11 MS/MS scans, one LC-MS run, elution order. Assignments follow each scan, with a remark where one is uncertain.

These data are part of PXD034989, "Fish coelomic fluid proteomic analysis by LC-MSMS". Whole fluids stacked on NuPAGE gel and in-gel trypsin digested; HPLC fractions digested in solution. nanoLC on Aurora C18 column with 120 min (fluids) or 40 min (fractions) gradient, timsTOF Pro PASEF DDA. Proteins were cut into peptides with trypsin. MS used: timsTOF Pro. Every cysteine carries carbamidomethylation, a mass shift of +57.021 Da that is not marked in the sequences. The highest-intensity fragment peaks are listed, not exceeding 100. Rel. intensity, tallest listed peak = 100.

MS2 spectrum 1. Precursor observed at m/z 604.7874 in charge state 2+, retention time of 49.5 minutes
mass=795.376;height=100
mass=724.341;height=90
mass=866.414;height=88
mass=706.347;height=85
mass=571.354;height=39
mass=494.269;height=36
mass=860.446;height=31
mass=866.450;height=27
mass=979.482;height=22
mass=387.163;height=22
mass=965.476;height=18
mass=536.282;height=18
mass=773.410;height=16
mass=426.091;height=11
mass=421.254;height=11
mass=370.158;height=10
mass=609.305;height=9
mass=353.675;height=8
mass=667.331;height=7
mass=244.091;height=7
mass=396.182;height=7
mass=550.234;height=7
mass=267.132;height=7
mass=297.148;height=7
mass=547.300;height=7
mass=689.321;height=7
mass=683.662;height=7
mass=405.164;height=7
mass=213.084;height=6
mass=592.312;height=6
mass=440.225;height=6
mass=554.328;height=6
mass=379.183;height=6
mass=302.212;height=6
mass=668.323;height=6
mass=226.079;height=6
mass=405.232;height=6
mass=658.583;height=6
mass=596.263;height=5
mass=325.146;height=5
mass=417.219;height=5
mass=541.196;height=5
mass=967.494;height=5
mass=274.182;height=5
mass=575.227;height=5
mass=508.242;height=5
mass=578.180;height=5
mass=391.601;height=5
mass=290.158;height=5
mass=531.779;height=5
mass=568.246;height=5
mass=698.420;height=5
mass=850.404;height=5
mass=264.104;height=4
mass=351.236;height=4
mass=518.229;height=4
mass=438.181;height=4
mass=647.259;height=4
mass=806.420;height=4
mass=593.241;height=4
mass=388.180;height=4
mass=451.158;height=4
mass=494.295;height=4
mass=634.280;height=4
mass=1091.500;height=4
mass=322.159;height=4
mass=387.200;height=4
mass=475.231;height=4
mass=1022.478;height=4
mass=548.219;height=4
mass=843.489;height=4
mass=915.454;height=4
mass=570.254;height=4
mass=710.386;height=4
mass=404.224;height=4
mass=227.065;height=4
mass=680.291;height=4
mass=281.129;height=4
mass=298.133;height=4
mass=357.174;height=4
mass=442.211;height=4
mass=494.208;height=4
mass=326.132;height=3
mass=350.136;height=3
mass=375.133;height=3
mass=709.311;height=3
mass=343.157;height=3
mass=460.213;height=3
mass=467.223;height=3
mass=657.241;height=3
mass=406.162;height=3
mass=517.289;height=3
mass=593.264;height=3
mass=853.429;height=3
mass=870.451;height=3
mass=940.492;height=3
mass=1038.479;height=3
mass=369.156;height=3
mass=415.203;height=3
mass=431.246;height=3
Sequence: ENVAAGMDFVR
Match probability: 99%
Monoisotopic mass: 1207.5656 Da
Error: -4.4 ppm
Explained intensity: 48%
Cleavages seen: 8 of 10
Assigned peaks:
| m/z | ion |
|---|---|
| 274.182 | y2 |
| 421.254 | y3 |
| 536.282 | y4 |
| 667.331 | y5 |
| 724.341 | y6 |
| 795.376 | y7 |
| 866.414 | y8 |
| 965.476 | y9 |
| 244.091 | b2 |
| 343.157 | b3 |
| 404.224 | y3-NH3 |
| 706.347 | y6-H2O |
| 353.675 | y6-H2O^2 |
| 226.079 | b2-H2O |
| 227.065 | b2-NH3 |
| 325.146 | b3-H2O |
| 326.132 | b3-NH3 |
| 396.182 | b4-H2O |
| 467.223 | b5-H2O |
| 596.263 | prec-NH3^2 |
| 375.133 | AGMD internal |
| 451.158 | GMDF internal |

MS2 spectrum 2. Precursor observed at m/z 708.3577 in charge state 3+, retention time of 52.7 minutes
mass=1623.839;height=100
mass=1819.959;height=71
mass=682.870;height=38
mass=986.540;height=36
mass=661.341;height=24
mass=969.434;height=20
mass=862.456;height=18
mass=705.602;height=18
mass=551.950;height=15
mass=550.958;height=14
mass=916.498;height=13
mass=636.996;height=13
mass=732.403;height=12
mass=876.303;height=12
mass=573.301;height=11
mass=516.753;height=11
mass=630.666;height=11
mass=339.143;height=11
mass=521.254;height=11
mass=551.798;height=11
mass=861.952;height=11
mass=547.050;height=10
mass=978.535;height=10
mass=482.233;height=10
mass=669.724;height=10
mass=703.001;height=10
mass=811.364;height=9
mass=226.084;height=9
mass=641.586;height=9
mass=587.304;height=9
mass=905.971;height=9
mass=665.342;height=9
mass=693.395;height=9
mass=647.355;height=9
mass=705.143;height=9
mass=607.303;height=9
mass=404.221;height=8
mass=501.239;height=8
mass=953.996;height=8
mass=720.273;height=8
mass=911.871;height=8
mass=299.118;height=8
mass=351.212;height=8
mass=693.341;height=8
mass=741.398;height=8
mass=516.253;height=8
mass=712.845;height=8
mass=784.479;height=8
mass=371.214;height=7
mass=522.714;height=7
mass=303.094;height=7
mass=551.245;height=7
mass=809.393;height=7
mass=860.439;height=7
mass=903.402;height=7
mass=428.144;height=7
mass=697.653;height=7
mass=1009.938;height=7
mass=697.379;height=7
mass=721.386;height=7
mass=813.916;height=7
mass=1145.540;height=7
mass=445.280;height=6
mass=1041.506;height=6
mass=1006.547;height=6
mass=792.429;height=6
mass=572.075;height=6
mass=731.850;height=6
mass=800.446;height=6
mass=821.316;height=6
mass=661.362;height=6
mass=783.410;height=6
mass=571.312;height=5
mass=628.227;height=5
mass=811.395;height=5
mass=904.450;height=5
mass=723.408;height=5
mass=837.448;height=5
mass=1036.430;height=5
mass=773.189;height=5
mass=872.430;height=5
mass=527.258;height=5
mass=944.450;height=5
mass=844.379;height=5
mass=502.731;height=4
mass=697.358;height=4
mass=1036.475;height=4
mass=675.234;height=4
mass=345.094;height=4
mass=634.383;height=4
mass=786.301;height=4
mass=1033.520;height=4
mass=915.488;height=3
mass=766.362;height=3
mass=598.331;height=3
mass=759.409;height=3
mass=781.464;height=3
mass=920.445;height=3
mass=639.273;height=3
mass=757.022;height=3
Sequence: ESSPVCVAAVHAGVVSNAVGGR
Match probability: 99%
Monoisotopic mass: 2122.0589 Da
Error: -3.6 ppm
Explained intensity: 36%
Cleavages seen: 12 of 21
Assigned peaks:
| m/z | ion |
|---|---|
| 573.301 | y6 |
| 759.409 | y8 |
| 915.488 | y10 |
| 986.540 | y11 |
| 647.355 | y14^2 |
| 682.870 | y15^2 |
| 732.403 | y16^2 |
| 1623.839 | y17 |
| 861.952 | y18^2 |
| 1819.959 | y19 |
| 953.996 | y20^2 |
| 665.342 | y21^3 |
| 741.398 | y8-H2O |
| 723.408 | y16-H2O^2 |
| 482.233 | b5-H2O |
| 862.456 | y18^2 M+1 |

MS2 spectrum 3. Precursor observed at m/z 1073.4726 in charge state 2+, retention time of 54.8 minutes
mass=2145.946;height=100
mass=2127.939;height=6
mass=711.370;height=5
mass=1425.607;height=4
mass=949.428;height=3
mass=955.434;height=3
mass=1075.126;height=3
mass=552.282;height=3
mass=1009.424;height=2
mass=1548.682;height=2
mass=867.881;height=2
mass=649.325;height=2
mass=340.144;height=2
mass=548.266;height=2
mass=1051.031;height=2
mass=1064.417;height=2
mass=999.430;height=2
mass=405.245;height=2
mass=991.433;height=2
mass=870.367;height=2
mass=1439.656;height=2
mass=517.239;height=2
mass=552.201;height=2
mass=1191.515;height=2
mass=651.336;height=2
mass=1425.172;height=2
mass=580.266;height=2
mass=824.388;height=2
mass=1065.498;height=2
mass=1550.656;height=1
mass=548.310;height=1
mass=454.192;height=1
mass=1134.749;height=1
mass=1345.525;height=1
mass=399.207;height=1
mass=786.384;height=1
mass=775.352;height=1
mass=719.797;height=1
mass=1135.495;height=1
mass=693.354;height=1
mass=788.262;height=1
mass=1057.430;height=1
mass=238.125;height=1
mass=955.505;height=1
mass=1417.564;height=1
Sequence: FTYSVLEDGCTSHTGTWGK
Match probability: 90%
Monoisotopic mass: 2144.9473 Da
Error: -7.8 ppm
Explained intensity: 69%
Cleavages seen: 8 of 18
Assigned peaks:
| m/z | ion |
|---|---|
| 649.325 | y6 |
| 786.384 | y7 |
| 1191.515 | y11 |
| 1548.682 | y14 |
| 824.388 | y15^2 |
| 867.881 | y16^2 |
| 949.428 | y17^2 |
| 711.370 | b6 |
| 955.434 | b8 |
| 1417.564 | y13-H2O |
| 580.266 | b5-H2O |
| 693.354 | b6-H2O |
| 991.433 | b18-H2O^2 |
| 2145.946 | prec |

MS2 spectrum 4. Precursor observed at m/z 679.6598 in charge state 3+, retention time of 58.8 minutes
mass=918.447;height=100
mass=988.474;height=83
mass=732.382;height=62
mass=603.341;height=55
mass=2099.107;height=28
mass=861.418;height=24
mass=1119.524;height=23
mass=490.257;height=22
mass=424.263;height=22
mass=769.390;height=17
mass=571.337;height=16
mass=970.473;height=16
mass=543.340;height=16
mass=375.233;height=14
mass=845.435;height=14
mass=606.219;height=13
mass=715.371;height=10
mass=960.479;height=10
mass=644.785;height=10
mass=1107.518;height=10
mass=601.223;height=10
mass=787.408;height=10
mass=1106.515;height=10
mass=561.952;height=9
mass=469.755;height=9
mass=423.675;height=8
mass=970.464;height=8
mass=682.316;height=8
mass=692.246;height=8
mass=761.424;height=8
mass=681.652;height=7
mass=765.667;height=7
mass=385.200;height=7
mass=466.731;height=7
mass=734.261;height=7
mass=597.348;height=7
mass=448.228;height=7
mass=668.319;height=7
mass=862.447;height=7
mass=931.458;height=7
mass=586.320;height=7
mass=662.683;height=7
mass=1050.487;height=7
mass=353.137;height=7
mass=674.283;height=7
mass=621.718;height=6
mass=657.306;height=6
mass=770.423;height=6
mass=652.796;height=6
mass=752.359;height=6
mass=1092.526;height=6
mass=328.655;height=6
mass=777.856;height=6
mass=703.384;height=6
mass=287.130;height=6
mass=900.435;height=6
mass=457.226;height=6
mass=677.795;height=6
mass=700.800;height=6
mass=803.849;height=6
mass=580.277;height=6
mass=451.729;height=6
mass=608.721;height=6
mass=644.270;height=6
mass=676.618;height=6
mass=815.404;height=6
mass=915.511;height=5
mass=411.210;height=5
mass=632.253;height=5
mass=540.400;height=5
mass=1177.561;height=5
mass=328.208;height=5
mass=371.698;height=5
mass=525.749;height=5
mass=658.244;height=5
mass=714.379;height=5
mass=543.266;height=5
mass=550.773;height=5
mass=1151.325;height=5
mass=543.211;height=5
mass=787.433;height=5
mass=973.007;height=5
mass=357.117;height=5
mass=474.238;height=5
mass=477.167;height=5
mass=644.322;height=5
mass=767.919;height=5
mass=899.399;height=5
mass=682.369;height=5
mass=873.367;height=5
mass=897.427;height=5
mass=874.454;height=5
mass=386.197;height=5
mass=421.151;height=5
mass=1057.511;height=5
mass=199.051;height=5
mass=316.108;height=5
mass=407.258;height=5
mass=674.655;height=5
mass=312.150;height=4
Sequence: RPVAFESSGGMGEELDSLR
Match probability: 99%
Monoisotopic mass: 2035.9633 Da
Error: -2.8 ppm
Explained intensity: 55%
Cleavages seen: 12 of 18
Assigned peaks:
| m/z | ion |
|---|---|
| 375.233 | y3 |
| 490.257 | y4 |
| 603.341 | y5 |
| 732.382 | y6 |
| 861.418 | y7 |
| 918.447 | y8 |
| 1106.515 | y10 |
| 424.263 | b4 |
| 571.337 | b5 |
| 787.408 | b7 |
| 874.454 | b8 |
| 931.458 | b9 |
| 988.474 | b10 |
| 1119.524 | b11 |
| 586.320 | y5-NH3 |
| 714.379 | y6-H2O |
| 715.371 | y6-NH3 |
| 900.435 | y8-H2O |
| 682.369 | b6-H2O |
| 769.390 | b7-H2O |
| 385.200 | b7-H2O^2 |
| 457.226 | b9-H2O^2 |
| 970.473 | b10-H2O |
| 644.785 | b13-NH3^2 |
| 543.340 | a5 |
| 960.479 | a10 |
| 1107.518 | y10 M+1 |

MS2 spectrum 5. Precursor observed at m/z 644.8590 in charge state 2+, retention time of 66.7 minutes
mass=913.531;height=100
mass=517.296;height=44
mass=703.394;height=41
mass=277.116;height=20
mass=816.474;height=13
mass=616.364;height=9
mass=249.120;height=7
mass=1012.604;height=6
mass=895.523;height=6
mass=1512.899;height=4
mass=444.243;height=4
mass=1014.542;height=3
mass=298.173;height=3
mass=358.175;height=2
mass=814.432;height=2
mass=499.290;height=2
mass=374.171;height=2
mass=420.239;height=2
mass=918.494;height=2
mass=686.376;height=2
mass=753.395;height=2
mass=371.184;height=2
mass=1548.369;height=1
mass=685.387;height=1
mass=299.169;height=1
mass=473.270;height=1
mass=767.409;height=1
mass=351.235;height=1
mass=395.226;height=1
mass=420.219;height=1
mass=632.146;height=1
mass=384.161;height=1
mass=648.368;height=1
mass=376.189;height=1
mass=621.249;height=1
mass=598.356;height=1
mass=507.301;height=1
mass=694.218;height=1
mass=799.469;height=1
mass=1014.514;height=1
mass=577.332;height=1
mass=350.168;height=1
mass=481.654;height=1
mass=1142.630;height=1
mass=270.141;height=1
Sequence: FEVPISVPTATK
Match probability: 99%
Monoisotopic mass: 1287.7075 Da
Error: -3.1 ppm
Explained intensity: 87%
Cleavages seen: 8 of 11
Assigned peaks:
| m/z | ion |
|---|---|
| 420.239 | y4 |
| 517.296 | y5 |
| 616.364 | y6 |
| 703.394 | y7 |
| 816.474 | y8 |
| 913.531 | y9 |
| 1012.604 | y10 |
| 277.116 | b2 |
| 376.189 | b3 |
| 1142.630 | b11 |
| 499.290 | y5-H2O |
| 598.356 | y6-H2O |
| 685.387 | y7-H2O |
| 686.376 | y7-NH3 |
| 799.469 | y8-NH3 |
| 895.523 | y9-H2O |
| 358.175 | b3-H2O |
| 249.120 | a2 |
| 270.141 | PTA internal |
| 298.173 | PIS internal |

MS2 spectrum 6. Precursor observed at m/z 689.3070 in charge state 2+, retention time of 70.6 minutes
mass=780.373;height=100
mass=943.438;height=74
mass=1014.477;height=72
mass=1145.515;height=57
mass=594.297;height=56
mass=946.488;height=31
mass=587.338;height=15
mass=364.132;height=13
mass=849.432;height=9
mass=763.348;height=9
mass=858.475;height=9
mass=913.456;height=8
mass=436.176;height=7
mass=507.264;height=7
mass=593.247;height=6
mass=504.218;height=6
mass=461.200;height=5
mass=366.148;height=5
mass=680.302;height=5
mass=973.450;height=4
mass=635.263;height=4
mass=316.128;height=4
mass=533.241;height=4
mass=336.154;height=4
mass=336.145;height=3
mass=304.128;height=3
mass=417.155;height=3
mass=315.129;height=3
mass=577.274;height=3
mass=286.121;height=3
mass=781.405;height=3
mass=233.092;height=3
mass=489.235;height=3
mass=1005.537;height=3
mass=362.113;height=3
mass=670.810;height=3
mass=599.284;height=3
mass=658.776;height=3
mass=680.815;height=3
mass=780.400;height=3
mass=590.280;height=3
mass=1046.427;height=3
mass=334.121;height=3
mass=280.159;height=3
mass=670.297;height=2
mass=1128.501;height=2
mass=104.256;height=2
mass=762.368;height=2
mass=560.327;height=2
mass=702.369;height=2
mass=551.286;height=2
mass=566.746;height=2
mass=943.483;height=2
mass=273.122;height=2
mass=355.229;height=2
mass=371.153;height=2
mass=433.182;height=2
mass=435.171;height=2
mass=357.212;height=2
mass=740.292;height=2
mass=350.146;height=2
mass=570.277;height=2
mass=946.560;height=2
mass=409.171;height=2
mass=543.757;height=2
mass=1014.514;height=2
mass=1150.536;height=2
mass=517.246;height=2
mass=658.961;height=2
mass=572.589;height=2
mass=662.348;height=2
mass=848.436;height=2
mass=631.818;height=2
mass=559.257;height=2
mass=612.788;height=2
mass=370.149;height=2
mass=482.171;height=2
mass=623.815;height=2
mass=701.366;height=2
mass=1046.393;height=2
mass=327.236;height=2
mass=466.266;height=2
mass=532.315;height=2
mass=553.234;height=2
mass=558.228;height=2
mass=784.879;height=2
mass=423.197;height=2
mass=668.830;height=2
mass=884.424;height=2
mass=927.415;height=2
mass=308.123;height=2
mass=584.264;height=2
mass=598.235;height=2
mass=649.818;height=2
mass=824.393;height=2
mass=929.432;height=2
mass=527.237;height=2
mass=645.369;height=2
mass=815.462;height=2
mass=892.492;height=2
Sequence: TMMAYWSNFAR
Match probability: 99%
Monoisotopic mass: 1376.6006 Da
Error: -0.8 ppm
Explained intensity: 61%
Cleavages seen: 6 of 10
Assigned peaks:
| m/z | ion |
|---|---|
| 507.264 | y4 |
| 594.297 | y5 |
| 780.373 | y6 |
| 943.438 | y7 |
| 1014.477 | y8 |
| 1145.515 | y9 |
| 233.092 | b2 |
| 364.132 | b3 |
| 435.171 | b4 |
| 598.235 | b5 |
| 577.274 | y5-NH3 |
| 762.368 | y6-H2O |
| 763.348 | y6-NH3 |
| 417.155 | b4-H2O |
| 680.302 | prec-H2O^2 |
| 350.146 | YW internal |
| 366.148 | MAY internal |

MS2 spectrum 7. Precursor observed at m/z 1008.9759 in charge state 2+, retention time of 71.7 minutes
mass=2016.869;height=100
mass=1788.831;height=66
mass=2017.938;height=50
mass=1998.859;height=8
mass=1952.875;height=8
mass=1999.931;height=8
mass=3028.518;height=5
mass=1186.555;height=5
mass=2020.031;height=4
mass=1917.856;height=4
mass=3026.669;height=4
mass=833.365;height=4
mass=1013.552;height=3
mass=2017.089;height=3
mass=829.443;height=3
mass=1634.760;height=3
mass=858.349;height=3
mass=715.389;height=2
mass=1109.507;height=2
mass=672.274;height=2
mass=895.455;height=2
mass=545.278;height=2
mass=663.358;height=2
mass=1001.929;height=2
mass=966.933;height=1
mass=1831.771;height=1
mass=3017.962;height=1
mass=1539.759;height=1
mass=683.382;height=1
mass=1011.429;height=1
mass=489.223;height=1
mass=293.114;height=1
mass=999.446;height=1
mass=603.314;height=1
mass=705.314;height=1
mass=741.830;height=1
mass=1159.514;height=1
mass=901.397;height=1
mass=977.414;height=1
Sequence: VEPGPEGELYLQCSPWR
Match probability: 90%
Monoisotopic mass: 2015.9411 Da
Error: -1.9 ppm
Explained intensity: 26%
Cleavages seen: 7 of 16
Assigned peaks:
| m/z | ion |
|---|---|
| 545.278 | y4 |
| 705.314 | y5 |
| 833.365 | y6 |
| 1109.507 | y8 |
| 1634.760 | y13 |
| 1788.831 | y15 |
| 1917.856 | y16 |

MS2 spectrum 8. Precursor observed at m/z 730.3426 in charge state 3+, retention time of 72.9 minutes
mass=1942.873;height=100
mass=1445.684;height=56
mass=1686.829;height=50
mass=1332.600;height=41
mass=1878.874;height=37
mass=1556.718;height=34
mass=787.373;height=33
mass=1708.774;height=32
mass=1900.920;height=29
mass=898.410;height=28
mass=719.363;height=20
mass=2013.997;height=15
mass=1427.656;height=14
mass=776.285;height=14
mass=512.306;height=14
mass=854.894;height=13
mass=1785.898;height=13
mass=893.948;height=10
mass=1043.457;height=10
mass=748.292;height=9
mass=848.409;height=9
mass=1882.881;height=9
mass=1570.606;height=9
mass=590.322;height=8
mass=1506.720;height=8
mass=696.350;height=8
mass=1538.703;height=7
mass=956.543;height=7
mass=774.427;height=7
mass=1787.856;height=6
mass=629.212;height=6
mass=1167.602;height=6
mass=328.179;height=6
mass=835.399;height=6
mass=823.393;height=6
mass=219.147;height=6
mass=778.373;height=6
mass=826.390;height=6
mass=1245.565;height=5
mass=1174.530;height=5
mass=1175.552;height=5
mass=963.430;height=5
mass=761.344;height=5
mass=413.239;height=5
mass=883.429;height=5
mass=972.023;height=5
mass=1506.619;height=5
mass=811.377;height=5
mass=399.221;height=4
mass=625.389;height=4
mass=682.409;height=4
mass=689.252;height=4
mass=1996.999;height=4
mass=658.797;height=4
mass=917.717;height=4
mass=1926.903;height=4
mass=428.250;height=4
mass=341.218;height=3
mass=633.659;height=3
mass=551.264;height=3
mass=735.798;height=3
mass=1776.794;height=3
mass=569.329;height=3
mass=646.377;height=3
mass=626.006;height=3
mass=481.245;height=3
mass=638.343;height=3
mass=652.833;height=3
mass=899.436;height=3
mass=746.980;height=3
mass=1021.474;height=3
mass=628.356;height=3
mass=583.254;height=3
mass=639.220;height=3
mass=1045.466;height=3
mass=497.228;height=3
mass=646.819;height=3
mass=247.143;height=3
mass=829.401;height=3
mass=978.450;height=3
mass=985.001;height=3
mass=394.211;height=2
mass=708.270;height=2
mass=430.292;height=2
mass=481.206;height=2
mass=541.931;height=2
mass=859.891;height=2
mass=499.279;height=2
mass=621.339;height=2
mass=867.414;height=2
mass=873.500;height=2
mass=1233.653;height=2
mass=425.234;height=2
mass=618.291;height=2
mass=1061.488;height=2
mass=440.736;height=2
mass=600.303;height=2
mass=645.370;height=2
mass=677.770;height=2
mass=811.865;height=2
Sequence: FVFSSDDSHFM[+15.9949]VQTDGILK
Match probability: 99%
Monoisotopic mass: 2188.0147 Da
Error: -4.0 ppm
Explained intensity: 32%
Cleavages seen: 12 of 18
Assigned peaks:
| m/z | ion |
|---|---|
| 646.377 | y6 |
| 774.427 | y7 |
| 873.500 | y8 |
| 1167.602 | y10 |
| 652.833 | y11^2 |
| 696.350 | y12^2 |
| 1506.720 | y13 |
| 811.377 | y14^2 |
| 1708.774 | y15 |
| 854.894 | y15^2 |
| 898.410 | y16^2 |
| 1942.873 | y17 |
| 1021.474 | y18^2 |
| 247.143 | b2 |
| 394.211 | b3 |
| 481.245 | b4 |
| 428.250 | y8-H2O^2 |
| 956.543 | y9-CH4SO |
| 1878.874 | y17-CH4SO |
| 963.430 | y17-NH3^2 |
| 219.147 | a2 |
| 399.221 | DGIL internal |

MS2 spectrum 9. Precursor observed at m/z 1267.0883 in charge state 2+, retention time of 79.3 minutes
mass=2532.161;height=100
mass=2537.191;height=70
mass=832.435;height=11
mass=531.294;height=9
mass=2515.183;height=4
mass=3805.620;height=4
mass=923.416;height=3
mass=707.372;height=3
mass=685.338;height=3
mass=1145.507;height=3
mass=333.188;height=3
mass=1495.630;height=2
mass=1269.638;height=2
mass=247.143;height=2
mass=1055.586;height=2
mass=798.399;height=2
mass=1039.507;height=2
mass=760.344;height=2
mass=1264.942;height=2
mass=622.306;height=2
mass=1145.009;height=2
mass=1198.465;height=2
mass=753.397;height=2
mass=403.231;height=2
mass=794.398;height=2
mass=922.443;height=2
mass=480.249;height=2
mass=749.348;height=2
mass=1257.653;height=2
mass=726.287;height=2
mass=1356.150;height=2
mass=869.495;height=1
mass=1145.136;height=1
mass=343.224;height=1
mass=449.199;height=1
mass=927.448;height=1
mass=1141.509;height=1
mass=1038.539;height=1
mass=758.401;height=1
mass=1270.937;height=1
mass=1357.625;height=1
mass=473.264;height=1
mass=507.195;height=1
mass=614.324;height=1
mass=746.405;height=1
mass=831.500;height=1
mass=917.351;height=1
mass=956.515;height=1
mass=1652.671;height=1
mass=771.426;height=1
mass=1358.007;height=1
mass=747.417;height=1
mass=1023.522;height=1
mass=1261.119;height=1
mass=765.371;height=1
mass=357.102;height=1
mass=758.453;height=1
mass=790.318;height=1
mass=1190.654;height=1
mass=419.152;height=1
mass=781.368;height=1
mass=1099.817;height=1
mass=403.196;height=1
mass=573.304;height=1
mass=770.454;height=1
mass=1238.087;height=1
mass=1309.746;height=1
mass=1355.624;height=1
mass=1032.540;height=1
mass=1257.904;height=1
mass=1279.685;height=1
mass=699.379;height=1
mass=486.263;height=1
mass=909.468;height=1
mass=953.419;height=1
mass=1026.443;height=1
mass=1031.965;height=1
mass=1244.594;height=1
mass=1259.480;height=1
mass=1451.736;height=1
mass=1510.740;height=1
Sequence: FVAISDLYEPTDDGTDSQVFASR
Match probability: 90%
Monoisotopic mass: 2532.1656 Da
Error: -1.4 ppm
Explained intensity: 4%
Cleavages seen: 6 of 22
Assigned peaks:
| m/z | ion |
|---|---|
| 333.188 | y3 |
| 480.249 | y4 |
| 707.372 | y6 |
| 247.143 | b2 |
| 746.405 | b7 |
| 909.468 | b8 |

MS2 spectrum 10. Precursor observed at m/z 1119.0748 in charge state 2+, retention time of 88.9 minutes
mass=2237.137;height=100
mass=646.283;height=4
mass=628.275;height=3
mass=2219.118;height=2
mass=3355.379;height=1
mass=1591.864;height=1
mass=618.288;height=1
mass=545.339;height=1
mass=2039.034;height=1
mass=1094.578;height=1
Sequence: TPCSSLPSSIISEGLYGVTLR
Match probability: 60%
Also possible: something else [40%]
Assigned peaks:
| m/z | ion |
|---|---|
| 545.339 | y5 |
| 1094.578 | y10 |
| 1591.864 | y15 |
| 2039.034 | y19 |
| 646.283 | b6 |
| 628.275 | b6-H2O |
| 618.288 | a6 |
| 2237.137 | prec |

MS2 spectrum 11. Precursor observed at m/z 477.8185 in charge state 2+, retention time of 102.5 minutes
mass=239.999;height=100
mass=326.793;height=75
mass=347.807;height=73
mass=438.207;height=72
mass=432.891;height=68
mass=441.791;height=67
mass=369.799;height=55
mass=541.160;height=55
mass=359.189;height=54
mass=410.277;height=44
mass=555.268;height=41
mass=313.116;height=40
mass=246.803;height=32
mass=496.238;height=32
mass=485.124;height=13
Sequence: LKLLKPDK
Match probability: 60%
Also possible: something else [40%]
Assigned peaks:
| m/z | ion |
|---|---|
| 359.189 | y3 |